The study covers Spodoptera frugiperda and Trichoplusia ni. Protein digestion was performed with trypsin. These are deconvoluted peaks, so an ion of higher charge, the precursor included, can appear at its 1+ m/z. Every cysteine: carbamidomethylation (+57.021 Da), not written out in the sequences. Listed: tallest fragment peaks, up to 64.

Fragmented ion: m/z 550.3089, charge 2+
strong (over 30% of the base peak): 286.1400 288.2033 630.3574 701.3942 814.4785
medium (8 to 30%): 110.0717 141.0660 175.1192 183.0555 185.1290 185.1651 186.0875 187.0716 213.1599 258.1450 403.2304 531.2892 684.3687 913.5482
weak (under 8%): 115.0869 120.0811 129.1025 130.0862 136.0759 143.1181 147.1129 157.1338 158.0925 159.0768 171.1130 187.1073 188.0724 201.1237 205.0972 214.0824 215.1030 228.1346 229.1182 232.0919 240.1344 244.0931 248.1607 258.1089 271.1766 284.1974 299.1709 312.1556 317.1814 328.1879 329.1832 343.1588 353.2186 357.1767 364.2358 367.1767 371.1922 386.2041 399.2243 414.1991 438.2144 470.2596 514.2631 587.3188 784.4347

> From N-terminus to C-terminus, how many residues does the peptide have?
10 residues long.

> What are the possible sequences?
ADVLAVQDLR (99%)

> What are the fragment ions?
y1	175.1192
y2	288.2033
y3	403.2304
y4	531.2892
y5	630.3574
y6	701.3942
y7	814.4785
y8	913.5482
b2	187.0716
b3	286.1400
b4	399.2243
b5	470.2596
y1-17	158.0925
y2-17	271.1766
y3-17	386.2041
y4-17	514.2631
y6-17	684.3687
a2	159.0768
a3	258.1450
internal-AV-28	143.1181
internal-LA-28	157.1338
internal-AV	171.1130
internal-LA	185.1290
internal-VL-28	185.1651
internal-DV-28	187.1073
internal-DL-28	201.1237
internal-VL	213.1599
internal-DV	215.1030
internal-VQ	228.1346
internal-DL	229.1182
internal-QD	244.0931
internal-VLA	284.1974
internal-AVQ	299.1709
internal-DVL	328.1879
internal-VQD	343.1588
internal-QDL	357.1767
internal-AVQD	414.1991

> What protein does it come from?
Probable 26S proteasome non-ATPase regulatory subunit 3 (LOC118273449, A0A2H1X096, Spodoptera frugiperda), residues 30 to 39 (other genes whose proteins hold it: 1).

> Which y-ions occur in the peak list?
y1, y2, y3, y4, y5, y6, y7 and y8.

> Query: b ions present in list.
b2, b3, b4 and b5.